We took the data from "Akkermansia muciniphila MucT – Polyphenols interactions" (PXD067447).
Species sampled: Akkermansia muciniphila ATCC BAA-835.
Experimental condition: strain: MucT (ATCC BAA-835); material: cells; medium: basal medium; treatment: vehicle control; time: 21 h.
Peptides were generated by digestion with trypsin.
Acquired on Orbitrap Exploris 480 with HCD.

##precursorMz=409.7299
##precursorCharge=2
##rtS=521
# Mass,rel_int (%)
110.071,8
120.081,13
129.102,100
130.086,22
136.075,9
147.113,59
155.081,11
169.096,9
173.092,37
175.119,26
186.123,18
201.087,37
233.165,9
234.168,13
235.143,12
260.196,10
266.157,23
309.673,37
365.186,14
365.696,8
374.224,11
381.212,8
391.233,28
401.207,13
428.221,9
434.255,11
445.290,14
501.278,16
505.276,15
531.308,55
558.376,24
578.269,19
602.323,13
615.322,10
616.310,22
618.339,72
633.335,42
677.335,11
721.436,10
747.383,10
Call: GKQNPFK (99%)
PTMs: none; Calculated monoisotopic mass: 817.4446 Da; Mass error: +0.7 ppm; Intensity explained: 38%; Bond coverage: 4 of 6; Organism: Akkermansia muciniphila; Order not fixed by the main ion series: G1-K2, P5-F6
Interpreted peaks: y1 at 147.113, y3 at 391.233, y4 at 505.276, y5 at 633.335, b2 at 186.123, b4 at 428.221, y1-H2O at 129.102, y1-NH3 at 130.086, y5-NH3 at 616.310, b2-NH3 at 169.096, immonium F at 120.081